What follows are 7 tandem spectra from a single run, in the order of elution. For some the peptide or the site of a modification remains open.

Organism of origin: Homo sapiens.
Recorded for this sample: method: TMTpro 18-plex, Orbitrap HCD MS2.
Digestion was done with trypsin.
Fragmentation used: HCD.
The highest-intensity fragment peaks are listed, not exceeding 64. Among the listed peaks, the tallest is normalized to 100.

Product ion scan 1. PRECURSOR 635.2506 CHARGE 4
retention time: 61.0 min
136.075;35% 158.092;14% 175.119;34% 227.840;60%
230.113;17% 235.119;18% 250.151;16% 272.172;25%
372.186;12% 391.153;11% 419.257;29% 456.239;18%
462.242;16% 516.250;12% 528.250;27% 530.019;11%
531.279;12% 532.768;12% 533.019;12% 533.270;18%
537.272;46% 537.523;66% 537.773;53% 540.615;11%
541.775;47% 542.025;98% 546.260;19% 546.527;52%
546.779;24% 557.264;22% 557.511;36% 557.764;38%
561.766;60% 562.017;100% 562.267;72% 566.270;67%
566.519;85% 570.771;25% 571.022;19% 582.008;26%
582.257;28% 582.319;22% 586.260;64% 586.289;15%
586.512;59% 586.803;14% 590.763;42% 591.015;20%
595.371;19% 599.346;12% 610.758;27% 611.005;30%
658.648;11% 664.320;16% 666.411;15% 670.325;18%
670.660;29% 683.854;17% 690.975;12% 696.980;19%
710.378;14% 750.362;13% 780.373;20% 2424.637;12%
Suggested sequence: (+304.21)-NYQHS(+79.97)RS(+79.97)RS(+79.97)PHS(+79.97)SQSR
Match confidence: speculative
Runners-up: (+304.21)-NYQHS(+79.97)RS(+79.97)RS(+79.97)PHSSQS(+79.97)R, speculative; (+304.21)-NYQHS(+79.97)RS(+79.97)RS(+79.97)PHSS(+79.97)QSR, speculative
The site of the modification is ambiguous.
Marked peaks, assuming the first: 136.075 = immonium Y, 158.092 = y1-NH3, 175.119 = y1, 391.153 = y6^2, 419.257 = b1, 546.260 = y5-H3PO4, 582.319 = b2, 610.758 = p-H3PO4^4, 611.005 = p-H3PO4^4 13C, 710.378 = b3, 780.373 = y7-H3PO4

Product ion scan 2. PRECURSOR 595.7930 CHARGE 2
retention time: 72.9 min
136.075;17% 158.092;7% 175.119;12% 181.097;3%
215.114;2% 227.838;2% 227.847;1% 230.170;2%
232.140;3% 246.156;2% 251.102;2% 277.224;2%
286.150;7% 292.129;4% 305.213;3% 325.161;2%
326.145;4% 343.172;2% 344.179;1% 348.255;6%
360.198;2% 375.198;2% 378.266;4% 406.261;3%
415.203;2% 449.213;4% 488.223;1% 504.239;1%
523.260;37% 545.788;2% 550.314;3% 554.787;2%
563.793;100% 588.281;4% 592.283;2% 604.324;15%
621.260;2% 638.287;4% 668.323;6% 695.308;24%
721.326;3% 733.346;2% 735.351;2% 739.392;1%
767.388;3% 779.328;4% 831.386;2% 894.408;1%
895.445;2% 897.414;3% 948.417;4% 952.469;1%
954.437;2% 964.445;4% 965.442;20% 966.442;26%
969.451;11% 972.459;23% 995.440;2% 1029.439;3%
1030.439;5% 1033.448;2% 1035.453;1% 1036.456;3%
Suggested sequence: (+304.21)-TM(+15.99)DYQGR
Match confidence: firm
Chemical formula: C43[13C]7H80N12[15N]2O17S; Precursor error: -0.6 ppm; Backbone bonds with an ion: 6 of 6; Residues the ladder does not order: none
Marked peaks: 136.075 = immonium Y, 158.092 = y1-NH3, 175.119 = y1, 215.114 = y2-NH3, 232.140 = y2, 305.213 = intact tag, 343.172 = y3-NH3, 360.198 = y3, 378.266 = a1, 406.261 = b1, 523.260 = y4, 563.793 = p-CH4SO^2, 604.324 = b3-CH4SO, 621.260 = y5-NH3, 638.287 = y5, 668.323 = b3, 721.326 = y6-CH4SO, 767.388 = b4-CH4SO, 831.386 = b4, 895.445 = b5-CH4SO, 952.469 = b6-CH4SO

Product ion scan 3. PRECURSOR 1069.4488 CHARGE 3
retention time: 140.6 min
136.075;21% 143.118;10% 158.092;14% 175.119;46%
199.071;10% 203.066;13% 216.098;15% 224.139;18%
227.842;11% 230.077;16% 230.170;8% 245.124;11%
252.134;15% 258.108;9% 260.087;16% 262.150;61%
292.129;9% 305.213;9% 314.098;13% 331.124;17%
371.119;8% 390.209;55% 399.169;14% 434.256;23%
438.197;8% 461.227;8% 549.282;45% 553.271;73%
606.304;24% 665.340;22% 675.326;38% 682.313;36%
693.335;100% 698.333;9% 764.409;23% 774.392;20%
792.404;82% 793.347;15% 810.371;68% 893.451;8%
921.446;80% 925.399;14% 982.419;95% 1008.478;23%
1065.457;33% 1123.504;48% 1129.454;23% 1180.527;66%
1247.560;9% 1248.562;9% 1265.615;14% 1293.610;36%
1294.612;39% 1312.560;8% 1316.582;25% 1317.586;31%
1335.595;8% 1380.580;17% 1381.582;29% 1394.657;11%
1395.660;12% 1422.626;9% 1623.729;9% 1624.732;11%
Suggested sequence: (+304.21)-EN(+0.98)GSVESDGLT(+79.97)NDSSSLM(+15.99)GDQEYQSR
Match confidence: good
Chemical formula: C118[13C]7H198N33[15N]2O59PS; Precursor error: +1.3 ppm; Backbone bonds with an ion: 19 of 25; Residues the ladder does not order: T11-L17
Marked peaks: 136.075 = immonium Y, 158.092 = y1-NH3, 175.119 = y1, 203.066 = int(SD), 216.098 = int(QS), 230.077 = int(ND), 245.124 = y2-NH3, 258.108 = int(QE), 260.087 = int(N(+0.98)GS), 262.150 = y2, 292.129 = int(YQ), 305.213 = intact tag, 390.209 = y3, 434.256 = b1, 549.282 = b2, 553.271 = y4, 606.304 = b3, 665.340 = a4, 675.326 = b4-H2O, 682.313 = y5, 693.335 = b4, 764.409 = a5, 774.392 = b5-H2O, 792.404 = b5, 793.347 = y6-NH3, 810.371 = y6, 893.451 = a6, 921.446 = b6, 925.399 = y7, 982.419 = y8, 1008.478 = b7, 1065.457 = y9-CH4SO, 1123.504 = b8, 1129.454 = y9, 1180.527 = b9, 1265.615 = a10, 1293.610 = b10, 1294.612 = b10 13C

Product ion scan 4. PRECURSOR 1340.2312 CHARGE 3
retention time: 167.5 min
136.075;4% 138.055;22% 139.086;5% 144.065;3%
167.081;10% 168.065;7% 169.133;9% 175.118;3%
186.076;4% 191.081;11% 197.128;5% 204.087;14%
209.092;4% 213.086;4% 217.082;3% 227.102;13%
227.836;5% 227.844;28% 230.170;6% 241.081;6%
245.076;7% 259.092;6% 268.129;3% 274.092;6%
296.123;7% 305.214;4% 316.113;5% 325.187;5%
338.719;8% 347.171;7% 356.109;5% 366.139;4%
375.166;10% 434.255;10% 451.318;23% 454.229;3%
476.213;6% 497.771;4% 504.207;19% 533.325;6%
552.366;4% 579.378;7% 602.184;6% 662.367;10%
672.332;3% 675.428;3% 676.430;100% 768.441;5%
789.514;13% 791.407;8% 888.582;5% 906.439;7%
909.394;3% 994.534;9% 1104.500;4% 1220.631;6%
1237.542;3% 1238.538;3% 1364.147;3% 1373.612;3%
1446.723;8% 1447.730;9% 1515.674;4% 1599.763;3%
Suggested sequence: (+304.21)-EVEEDSEDEEM(+15.99)SEDEEDDS(+79.97)SGEEVVIPQK(+304.21) picked at isotope +1
Match confidence: speculative
Runners-up: (+304.21)-EVEEDSEDEEM(+15.99)SEDEEDDSS(+79.97)GEEVVIPQK(+304.21) picked at isotope +1, speculative; (+304.21)-EVEEDSEDEEM(+15.99)S(+79.97)EDEEDDSSGEEVVIPQK(+304.21) picked at isotope +1, speculative
The site of the modification is ambiguous.
Marked peaks, assuming the first: 305.214 = intact tag, 316.113 = int(GEE), 338.719 = y3^2, 434.255 = b1, 451.318 = y1, 533.325 = b2, 579.378 = y2, 662.367 = b3, 676.430 = y3, 789.514 = y4, 791.407 = b4, 888.582 = y5, 906.439 = b5, 1104.500 = b7-H2O, 1237.542 = b8, 1238.538 = b8 13C

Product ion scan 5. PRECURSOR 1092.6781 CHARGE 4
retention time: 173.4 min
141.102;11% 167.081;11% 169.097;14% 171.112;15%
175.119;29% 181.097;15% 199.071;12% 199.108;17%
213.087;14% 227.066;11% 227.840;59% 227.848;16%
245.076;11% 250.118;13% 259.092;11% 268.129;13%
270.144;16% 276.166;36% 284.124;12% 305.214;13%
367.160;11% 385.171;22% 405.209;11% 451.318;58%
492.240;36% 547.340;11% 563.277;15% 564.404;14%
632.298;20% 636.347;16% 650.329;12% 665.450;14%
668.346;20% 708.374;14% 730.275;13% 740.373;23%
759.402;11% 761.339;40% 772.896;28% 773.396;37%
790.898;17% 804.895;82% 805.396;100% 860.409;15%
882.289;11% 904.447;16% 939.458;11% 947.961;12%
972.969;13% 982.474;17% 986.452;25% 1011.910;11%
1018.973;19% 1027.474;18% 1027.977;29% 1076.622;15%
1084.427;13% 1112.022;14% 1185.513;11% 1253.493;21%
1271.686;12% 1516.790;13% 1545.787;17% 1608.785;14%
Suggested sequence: (+304.21)-RSM(+15.99)PVSLEDSGEPTSC(+57.02)PATDAET(+79.97)AS(+79.97)EGS(+79.97)VES(+79.97)ASETR
Match confidence: speculative
Runners-up: (+304.21)-RSM(+15.99)PVSLEDSGEPTSC(+57.02)PAT(+79.97)DAETAS(+79.97)EGS(+79.97)VES(+79.97)ASETR, speculative; (+304.21)-RSM(+15.99)PVSLEDSGEPTSC(+57.02)PAT(+79.97)DAET(+79.97)ASEGS(+79.97)VES(+79.97)ASETR, speculative
The site of the modification is ambiguous.
Marked peaks, assuming the first: 175.119 = y1, 270.144 = int(PAT), 276.166 = y2, 284.124 = int(GEP), 305.214 = intact tag, 385.171 = int(GEPT), 405.209 = y3, 492.240 = y4, 563.277 = y5, 632.298 = y6-H3PO4, 668.346 = b9^2, 730.275 = y6, 740.373 = b11^2, 761.339 = y7-H3PO4, 804.895 = b12^2, 805.396 = b12^2 13C, 860.409 = y8-H3PO4, 1027.474 = b16^2, 1027.977 = b16^2 13C, 1084.427 = y10-H3PO4, 1271.686 = b9-CH4SO, 1608.785 = b12

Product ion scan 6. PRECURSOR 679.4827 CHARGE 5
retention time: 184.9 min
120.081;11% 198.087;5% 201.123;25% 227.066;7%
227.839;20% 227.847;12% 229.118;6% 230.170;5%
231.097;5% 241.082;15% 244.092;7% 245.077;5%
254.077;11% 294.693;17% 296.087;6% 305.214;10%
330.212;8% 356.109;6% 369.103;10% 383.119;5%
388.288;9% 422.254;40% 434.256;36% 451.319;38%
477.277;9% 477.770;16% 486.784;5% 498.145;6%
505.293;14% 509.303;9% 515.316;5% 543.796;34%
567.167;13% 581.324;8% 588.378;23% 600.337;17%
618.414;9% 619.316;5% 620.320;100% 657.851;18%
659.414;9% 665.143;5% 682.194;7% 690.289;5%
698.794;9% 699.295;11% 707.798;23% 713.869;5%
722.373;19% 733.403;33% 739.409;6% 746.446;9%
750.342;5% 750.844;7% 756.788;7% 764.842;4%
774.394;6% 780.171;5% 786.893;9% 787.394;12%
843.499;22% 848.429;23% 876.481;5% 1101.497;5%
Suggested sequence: (+304.21)-EADIDS(+79.97)S(+79.97)DES(+79.97)DIEEDIDQPSAHK(+304.21)
Match confidence: good
Chemical formula: C118[13C]14H210N29[15N]4O64P3; Precursor error: +0.4 ppm; Backbone bonds with an ion: 15 of 22; Residues the ladder does not order: S6-I12, D17-Q18
Marked peaks: 201.123 = int(DI-CO), 227.066 = int(DE-H2O), 229.118 = int(DI), 244.092 = int(DQ), 245.077 = int(DE), 294.693 = y2^2, 305.214 = intact tag, 330.212 = y3^2, 422.254 = y5^2, 434.256 = b1, 451.319 = y1, 477.277 = y6-H2O^2, 477.770 = y6-NH3^2, 505.293 = b2, 543.796 = y7^2, 588.378 = y2, 600.337 = y8^2, 620.320 = b3, 657.851 = y9^2, 659.414 = y3, 722.373 = y10^2, 733.403 = b4, 746.446 = y4, 786.893 = y11^2, 787.394 = y11^2 13C, 843.499 = y5, 848.429 = b5

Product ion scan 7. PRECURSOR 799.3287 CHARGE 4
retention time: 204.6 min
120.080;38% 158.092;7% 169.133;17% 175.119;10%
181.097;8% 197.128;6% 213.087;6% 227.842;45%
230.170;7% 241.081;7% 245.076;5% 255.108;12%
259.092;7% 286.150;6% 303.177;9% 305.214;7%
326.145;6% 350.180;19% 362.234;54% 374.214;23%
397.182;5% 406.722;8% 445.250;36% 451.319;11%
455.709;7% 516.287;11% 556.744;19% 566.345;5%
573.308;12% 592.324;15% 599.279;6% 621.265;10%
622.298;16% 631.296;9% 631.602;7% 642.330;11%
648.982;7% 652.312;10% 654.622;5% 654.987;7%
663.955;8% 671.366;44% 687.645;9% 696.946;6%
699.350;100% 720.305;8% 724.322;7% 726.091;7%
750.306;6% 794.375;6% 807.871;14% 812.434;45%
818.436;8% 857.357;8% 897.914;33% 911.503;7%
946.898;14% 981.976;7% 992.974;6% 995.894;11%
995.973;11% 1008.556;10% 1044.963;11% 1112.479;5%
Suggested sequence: (+304.21)-GPPDFS(+79.97)S(+79.97)DEEREPT(+79.97)PVLGS(+79.97)GAAAAGR
Match confidence: good
Chemical formula: C116[13C]7H197N33[15N]2O56P4; Precursor error: +2.7 ppm; Backbone bonds with an ion: 10 of 25; Residues the ladder does not order: P2-D4, S6-V16, L17-S19, A24-G25
Marked peaks: 120.080 = immonium F, 158.092 = y1-NH3, 169.133 = int(PV-CO), 175.119 = y1, 197.128 = int(PV), 213.087 = int(PD), 241.081 = int(EE-H2O), 245.076 = int(DE), 259.092 = int(EE), 286.150 = y3-NH3, 303.177 = y3, 305.214 = intact tag, 350.180 = y9-H3PO4^2, 362.234 = b1, 374.214 = y4, 406.722 = y10-H3PO4^2, 445.250 = y5, 455.709 = y10^2, 516.287 = y6, 573.308 = y7, 642.330 = y8-H3PO4, 671.366 = b4, 699.350 = y9-H3PO4, 812.434 = y10-H3PO4, 818.436 = b5, 911.503 = y11-H3PO4, 995.894 = b14-H3PO4^2, 1008.556 = y12-H3PO4